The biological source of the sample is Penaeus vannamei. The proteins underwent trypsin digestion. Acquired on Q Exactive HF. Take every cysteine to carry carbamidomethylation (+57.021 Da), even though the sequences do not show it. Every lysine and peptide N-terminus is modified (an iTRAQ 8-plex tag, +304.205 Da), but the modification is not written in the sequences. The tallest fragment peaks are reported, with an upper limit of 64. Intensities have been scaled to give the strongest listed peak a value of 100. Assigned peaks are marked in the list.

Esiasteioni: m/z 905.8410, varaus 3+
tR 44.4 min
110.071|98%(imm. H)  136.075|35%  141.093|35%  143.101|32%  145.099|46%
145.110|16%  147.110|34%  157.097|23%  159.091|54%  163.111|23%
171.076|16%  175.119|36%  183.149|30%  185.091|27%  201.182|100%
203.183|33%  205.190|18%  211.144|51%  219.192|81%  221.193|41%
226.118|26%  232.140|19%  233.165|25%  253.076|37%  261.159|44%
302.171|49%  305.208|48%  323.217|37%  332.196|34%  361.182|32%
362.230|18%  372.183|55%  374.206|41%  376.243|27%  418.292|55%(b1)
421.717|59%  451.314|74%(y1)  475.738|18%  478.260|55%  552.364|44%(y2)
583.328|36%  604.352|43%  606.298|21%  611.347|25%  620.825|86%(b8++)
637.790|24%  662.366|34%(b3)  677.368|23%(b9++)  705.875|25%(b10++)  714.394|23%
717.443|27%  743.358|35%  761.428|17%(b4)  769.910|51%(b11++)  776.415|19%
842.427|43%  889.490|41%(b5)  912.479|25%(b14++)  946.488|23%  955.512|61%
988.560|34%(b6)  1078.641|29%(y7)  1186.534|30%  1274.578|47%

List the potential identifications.
IEDVQVHDLGQVGEVQITK
Probability: 99%

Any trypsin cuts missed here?
Count: 0.

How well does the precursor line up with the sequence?
The m/z calculates to 905.8427, so the error is -1.9 ppm.

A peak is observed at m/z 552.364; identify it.
What appears at m/z 552.364 is y2, namely the last 2 residues (TK), charge 1+.

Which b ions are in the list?
b1, b3, b4, b5, b6, b8, b9, b10, b11 and b14.